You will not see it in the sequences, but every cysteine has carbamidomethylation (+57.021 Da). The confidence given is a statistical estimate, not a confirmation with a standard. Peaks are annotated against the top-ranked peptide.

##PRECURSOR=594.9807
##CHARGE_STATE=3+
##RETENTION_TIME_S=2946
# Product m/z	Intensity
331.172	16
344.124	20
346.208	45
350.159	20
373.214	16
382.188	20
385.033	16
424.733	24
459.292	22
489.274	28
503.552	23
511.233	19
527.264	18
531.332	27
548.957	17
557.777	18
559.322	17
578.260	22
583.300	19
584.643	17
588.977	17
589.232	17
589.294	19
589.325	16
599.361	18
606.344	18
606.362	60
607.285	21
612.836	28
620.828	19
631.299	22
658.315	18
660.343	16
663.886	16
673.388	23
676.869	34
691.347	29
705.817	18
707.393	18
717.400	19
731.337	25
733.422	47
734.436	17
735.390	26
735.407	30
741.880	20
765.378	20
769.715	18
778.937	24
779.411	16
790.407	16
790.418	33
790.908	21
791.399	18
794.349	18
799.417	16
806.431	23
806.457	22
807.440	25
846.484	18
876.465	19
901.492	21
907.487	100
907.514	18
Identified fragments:
907.487,y8
606.362,y5
346.208,y3
790.418,y14-H2O²⁺
735.407,y6
691.347,internal PYIM[Oxidation]GL
531.332,a5
806.431,y7
578.260,internal PYIM[Oxidation]G
459.292,y4
790.908,y14-NH3²⁺
382.188,b7²⁺
741.880,y13-H2O²⁺
589.294,b11²⁺
717.400,y6-H2O
876.465,b8
559.322,b5
588.977,parent-H2O³⁺
799.417,y14²⁺
What it could be: {"GKPYIM[Oxidation]GLTAEFLAQK": "very strong, 99%"}
Chemical formula: C82H131N19O23S; Precursor mass error: -10.3 ppm; Matched intensity: 38%; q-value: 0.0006; Source protein: 3-ketoacyl-CoA thiolase (NEF87_001581, A0ABY6HP46); Position in protein: 236-251; Organism: Candidatus Lokiarchaeum; Residues the ladder does not order: G1-K2, P3-I5, M6-G7, A14-K16

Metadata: The sample was prepared from Candidatus Lokiarchaeum ossiferum. Sample conditions: material: formaldehyde-crosslinked cell lysate; treatment: IgG beads (control); extract: immunoprecipitation, on-bead digest. The protein sample was treated with trypsin for digestion. Mass spectrometer used: timsTOF HT.